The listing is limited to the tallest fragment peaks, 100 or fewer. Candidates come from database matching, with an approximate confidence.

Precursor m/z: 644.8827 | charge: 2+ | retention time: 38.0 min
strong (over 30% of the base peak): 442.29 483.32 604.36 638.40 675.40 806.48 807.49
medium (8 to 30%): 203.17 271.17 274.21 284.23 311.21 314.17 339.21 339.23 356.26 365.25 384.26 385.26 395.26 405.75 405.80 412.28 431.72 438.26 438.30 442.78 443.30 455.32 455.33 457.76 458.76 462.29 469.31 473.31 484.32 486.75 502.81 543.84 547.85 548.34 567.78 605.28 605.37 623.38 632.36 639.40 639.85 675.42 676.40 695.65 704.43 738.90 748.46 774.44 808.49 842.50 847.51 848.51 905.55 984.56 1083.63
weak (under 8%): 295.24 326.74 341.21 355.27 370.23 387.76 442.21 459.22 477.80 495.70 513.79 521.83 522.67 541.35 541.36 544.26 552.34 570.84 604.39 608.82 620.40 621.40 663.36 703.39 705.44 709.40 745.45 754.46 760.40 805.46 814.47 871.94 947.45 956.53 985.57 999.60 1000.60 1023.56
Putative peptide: AAQLVPAPVPAAAL
Confidence: 0.99
Modified residues: none; Chemical formula: C60H101N15O16; Calculated mass: 1287.7551 Da; Precursor error: -3.3 ppm; Bonds covered: 9 of 13; Protein's organism: Homo sapiens; Neutral mass: 1287.751 Da
Ions assigned: 203.17 = y2, 274.21 = y3, 442.29 = y5, 541.36 = y6, 638.40 = y7, 709.40 = y8, 806.48 = y9, 905.55 = y10, 271.17 = b3, 384.26 = b4, 483.32 = b5, 748.46 = b8, 847.51 = b9, 620.40 = y7-H2O, 1000.60 = y11-H2O, 356.26 = a4, 455.33 = a5, 552.34 = a6, 484.32 = b5+i, 848.51 = b9+i

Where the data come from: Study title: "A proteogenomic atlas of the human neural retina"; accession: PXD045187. Species sampled: Homo sapiens. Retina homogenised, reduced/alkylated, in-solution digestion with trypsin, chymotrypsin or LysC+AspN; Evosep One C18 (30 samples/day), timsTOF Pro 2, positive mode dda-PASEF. Sample conditions: material: neural retina; clinical group: healthy (no visual impairment). Proteins were cut into peptides with chymotrypsin. The spectra were recorded on timsTOF Pro 2. The fragment scans are low resolution (about ±0.5 m/z).